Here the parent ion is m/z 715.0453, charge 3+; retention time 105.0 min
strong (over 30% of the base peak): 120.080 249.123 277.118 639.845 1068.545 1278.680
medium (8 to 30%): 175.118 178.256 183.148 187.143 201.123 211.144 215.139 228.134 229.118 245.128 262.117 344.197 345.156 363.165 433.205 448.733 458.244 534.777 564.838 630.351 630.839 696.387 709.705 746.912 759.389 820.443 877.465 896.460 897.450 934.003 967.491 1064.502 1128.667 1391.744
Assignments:
imm(F): 120.080
y1: 175.118
internal LP-28: 183.148
internal TL-28: 187.143
internal DL-28: 201.123
internal LP: 211.144
internal TL: 215.139
internal LN: 228.134
internal DL: 229.118
a2: 249.123
internal NF: 262.117
b2: 277.118
internal NFT-18: 345.156
internal NFT: 363.165
y7^2: 448.733
y9^2: 534.777
y5: 630.351
y11-18^2: 630.839
y11^2: 639.845
y12^2: 696.387
y13^2: 746.912
y14^2: 820.443
y15^2: 877.465
y7: 896.460
y16^2: 934.003
y8: 967.491
y9: 1068.545
y11: 1278.680
Candidates:
1. FELNFTLPITAHENDLIR (confident)
Modifications: none
Molecular formula: C98H151N25O29
Monoisotopic mass: 2142.1110 Da
Precursor mass error: +1.5 ppm
Bonds covered: 11 of 17
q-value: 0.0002
Stretches of unproven order: F1-E2, P8-I9, H12-E13, N14-I17

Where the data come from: Conditions of this sample: organism: Saccharomyces cerevisiae. Protease used: trypsin. Tandem mass spectra were obtained by HCD.